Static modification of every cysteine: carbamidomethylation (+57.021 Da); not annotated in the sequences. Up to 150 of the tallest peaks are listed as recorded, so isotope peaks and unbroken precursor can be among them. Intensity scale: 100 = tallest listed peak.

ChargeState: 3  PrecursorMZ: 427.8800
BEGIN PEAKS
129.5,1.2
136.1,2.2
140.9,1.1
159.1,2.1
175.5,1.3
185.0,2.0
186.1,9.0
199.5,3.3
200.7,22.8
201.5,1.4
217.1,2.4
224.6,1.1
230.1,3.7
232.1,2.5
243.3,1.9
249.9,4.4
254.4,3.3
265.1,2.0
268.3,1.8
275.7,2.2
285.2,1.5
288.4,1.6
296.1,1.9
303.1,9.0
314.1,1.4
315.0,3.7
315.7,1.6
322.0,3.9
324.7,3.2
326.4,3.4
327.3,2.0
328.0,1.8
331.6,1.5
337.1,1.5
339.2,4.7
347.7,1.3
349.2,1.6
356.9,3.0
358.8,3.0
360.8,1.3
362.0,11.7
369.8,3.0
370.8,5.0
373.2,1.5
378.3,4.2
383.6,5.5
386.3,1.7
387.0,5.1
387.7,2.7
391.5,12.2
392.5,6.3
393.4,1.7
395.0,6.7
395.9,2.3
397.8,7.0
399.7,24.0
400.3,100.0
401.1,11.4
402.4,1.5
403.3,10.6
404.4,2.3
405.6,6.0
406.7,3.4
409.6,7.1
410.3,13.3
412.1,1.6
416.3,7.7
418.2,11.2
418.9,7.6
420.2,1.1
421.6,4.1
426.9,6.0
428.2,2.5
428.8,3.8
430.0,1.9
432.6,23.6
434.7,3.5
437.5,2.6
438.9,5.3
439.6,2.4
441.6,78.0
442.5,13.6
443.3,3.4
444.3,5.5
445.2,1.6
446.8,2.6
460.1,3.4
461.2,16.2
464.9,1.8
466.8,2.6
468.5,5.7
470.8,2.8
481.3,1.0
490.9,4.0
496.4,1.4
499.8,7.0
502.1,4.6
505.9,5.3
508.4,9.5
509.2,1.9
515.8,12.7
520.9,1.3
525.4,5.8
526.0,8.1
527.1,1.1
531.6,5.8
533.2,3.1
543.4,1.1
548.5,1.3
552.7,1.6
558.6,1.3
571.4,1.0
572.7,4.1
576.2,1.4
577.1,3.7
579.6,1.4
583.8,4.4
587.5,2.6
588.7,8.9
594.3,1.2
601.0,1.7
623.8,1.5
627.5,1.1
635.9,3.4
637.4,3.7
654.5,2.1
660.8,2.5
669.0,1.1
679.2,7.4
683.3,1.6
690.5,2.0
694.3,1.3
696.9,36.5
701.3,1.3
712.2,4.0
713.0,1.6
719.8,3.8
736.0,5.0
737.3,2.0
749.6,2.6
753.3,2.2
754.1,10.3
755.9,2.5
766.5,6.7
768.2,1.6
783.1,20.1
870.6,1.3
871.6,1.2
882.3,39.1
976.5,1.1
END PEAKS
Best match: GKYM[Oxidation]SEAVPAGR, very high
Modifications: oxidation on M4
Theoretical neutral mass: 1280.6183 Da
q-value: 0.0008
Organism: Trichococcus patagoniensis
Neutral mass: 1280.618 Da
Order not fixed by the main ion series: G1-K2, Y3-E6, A7-V8, G11-R12
Explained peaks: immonium Y 136.1; b2 186.1; y4 2+ 200.7; y2 232.1; y3 303.1; y4 400.3; b8-H2O 2+ 432.6; b8 2+ 441.6; b10 2+ 526.0; b6 712.2; b6 iso1 713.0; b8 882.3

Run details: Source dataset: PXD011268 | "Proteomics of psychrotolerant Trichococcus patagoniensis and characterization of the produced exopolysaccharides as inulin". The biological material was derived from Trichococcus patagoniensis. The study examines cold adaptation in the psychrotolerant bacterium Trichococcus patagoniensis, which grows best at 30 °C but can grow below 0 °C and produces exopolysaccharide in the cold. Proteomes of cells grown at 0 °C and 30 °C were compared in quadruplicate cultures. Each sample was split into 4 gel slices, and the exopolysaccharide was characterised. Experimental condition: strain: DSM 18806T; material: cells; treatment: growth at 30 °C; extract: French press lysate, in-gel tryptic digest; fraction: gel slice c. Enzyme used for proteolysis: trypsin. Which instrument and fragmentation? LTQ Orbitrap and CID. Fragment masses are of low resolution, good to about 0.5 m/z.